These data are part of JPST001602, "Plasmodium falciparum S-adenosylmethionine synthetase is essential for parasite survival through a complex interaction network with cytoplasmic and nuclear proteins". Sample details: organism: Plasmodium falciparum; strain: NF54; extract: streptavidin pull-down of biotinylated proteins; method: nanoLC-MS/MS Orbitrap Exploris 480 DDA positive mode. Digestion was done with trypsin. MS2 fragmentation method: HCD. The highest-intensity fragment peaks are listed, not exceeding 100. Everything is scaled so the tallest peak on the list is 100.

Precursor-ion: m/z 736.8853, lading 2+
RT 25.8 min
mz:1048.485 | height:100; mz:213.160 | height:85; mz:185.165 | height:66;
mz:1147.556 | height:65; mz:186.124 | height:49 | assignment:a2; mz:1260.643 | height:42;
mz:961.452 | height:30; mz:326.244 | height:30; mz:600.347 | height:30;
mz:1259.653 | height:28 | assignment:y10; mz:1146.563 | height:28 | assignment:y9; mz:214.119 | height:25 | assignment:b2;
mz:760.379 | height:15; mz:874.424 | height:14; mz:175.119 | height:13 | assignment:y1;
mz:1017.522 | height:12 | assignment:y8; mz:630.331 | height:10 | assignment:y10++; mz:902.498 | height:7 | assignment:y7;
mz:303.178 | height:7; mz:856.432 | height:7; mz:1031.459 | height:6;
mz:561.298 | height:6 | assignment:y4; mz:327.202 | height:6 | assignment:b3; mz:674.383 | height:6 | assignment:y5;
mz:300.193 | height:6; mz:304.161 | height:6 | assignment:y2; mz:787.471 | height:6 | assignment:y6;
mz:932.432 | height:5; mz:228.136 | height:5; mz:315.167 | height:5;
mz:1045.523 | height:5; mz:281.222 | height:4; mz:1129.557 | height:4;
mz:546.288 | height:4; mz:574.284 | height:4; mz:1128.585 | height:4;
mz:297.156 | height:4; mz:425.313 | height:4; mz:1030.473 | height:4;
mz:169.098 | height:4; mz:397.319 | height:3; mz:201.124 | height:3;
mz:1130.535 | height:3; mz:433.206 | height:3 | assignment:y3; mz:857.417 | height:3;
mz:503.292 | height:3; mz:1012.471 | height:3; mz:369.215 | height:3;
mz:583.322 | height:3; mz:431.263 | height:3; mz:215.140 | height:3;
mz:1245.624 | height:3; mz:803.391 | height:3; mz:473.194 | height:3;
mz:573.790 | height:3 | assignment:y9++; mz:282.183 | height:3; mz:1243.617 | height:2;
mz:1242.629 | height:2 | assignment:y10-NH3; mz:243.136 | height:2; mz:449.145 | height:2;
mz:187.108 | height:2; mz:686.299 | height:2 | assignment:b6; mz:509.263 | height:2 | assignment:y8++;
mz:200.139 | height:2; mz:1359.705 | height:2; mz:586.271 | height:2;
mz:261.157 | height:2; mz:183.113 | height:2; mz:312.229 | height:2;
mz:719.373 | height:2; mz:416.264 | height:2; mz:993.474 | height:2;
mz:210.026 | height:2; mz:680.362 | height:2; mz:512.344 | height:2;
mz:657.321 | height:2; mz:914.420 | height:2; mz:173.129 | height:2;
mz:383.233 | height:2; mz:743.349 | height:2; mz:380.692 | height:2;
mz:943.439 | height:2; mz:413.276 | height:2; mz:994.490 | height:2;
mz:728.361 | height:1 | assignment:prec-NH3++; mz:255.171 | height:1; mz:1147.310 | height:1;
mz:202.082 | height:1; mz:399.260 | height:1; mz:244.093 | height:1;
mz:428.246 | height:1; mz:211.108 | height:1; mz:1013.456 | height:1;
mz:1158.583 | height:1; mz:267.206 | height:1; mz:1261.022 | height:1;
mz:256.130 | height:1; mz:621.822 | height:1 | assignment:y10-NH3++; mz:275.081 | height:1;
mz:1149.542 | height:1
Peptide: NVIEDDIIKEER
How sure: 99%
Mods: none
Chemical formula: C62H105N17O24
Mass error: +2.9 ppm
Explained intensity: 25%
Cleavages seen: 10 of 11
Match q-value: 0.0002
Neutral mass: 1471.756 Da
Probable co-eluting peptide: LVIVSSNC[+57.0215]PSIQR [z=2] - 213.160: b2 | 303.178: y2 | 326.244: b3 | 416.264: y3 | 425.313: b4 | 503.292: y4 | 512.344: b5 | 600.347: y5 | 760.379: y6 | 874.424: y7 | 961.452: y8 | 1048.485: y9 | 1147.556: y10 | 1260.643: y11 | 1359.705: y12